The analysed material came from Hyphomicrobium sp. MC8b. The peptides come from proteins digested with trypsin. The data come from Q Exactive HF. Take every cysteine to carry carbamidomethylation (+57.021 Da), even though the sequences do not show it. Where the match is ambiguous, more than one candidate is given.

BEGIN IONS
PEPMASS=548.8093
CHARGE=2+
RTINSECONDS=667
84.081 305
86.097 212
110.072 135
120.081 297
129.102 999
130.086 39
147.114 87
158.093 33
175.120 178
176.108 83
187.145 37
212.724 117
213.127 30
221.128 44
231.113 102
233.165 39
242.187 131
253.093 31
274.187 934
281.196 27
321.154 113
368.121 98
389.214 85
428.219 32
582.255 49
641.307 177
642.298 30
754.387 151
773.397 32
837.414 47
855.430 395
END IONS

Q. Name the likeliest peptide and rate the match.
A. LKTLHDDVR - confident

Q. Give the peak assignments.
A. 274.187 -> y2+; 855.430 -> y7+; 84.081 -> imm(K-NH3); 86.097 -> imm(L/I); 175.120 -> y1+; 641.307 -> y5+; 754.387 -> y6+; 110.072 -> imm(H); 242.187 -> b2+; 321.154 -> y5++; 368.121 -> int. HDD; 389.214 -> y3+; 837.414 -> y7-H2O+; 158.093 -> y1-NH3+; 428.219 -> y7++; 253.093 -> int. HD

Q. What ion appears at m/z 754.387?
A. At m/z 754.387: y6+, corresponding to the last 6 residues (LHDDVR), charge 1+.

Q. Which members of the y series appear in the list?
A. y1, y2, y3, y5, y6 and y7.

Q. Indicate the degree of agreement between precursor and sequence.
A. Using the theoretical m/z of 548.8091, one obtains an error of +0.4 ppm.

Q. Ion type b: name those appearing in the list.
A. b2.